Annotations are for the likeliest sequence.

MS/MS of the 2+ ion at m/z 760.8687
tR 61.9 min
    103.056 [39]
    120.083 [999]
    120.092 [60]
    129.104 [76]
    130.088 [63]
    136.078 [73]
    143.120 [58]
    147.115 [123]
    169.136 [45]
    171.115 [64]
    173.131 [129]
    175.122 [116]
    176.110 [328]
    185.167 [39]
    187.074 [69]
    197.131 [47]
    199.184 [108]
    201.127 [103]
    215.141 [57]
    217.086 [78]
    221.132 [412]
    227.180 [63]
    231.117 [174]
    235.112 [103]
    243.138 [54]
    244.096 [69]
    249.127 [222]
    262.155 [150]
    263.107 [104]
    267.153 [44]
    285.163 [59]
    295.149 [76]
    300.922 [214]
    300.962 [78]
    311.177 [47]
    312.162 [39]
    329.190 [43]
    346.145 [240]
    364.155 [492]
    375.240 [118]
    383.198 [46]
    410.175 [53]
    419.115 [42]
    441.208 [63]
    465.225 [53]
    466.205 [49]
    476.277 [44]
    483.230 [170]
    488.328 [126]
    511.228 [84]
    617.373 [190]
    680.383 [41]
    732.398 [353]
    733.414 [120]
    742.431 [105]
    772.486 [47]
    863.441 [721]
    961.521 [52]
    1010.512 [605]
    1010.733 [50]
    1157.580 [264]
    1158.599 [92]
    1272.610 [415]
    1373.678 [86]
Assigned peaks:
* 175.122 = y1 +R
* 262.155 = y2 +S
* 375.240 = y3 +I
* 488.328 = y4 +I
* 617.373 = y5 +E
* 732.398 = y6 +D
* 863.441 = y7 +M
* 1010.512 = y8 +F
* 1157.580 = y9 +F
* 1272.610 = y10 +D
* 249.127 = b2 +FT
* 364.155 = b3 +D
* 511.228 = b4 +F
* 231.117 = b2-H2O
* 346.145 = b3-H2O
* 221.132 = a2
* 483.230 = a4
* 173.131 = internal IS-CO
* 199.184 = internal II-CO
* 201.127 = internal IS
* 215.141 = internal EI-CO
* 217.086 = internal TD
* 227.180 = internal II
* 235.112 = internal DF-CO
* 243.138 = internal EI
* 263.107 = internal DF
* 267.153 = internal FF-CO
* 295.149 = internal FF
* 410.175 = internal DFF
* 120.083 = immonium F
Peptide candidates:
1) FTDFFMDEIISR, probability 99%
Modifications: none; Molecular formula: C70H101N15O21S; Calculated mass: 1519.7017 Da; Intensity explained: 73%; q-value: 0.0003; Observed mass: 1519.723 Da; Order not fixed by the main ion series: F1-T2

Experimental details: Proteins were digested with trypsin. MS instrument: Q Exactive HF-X | fragmentation: HCD.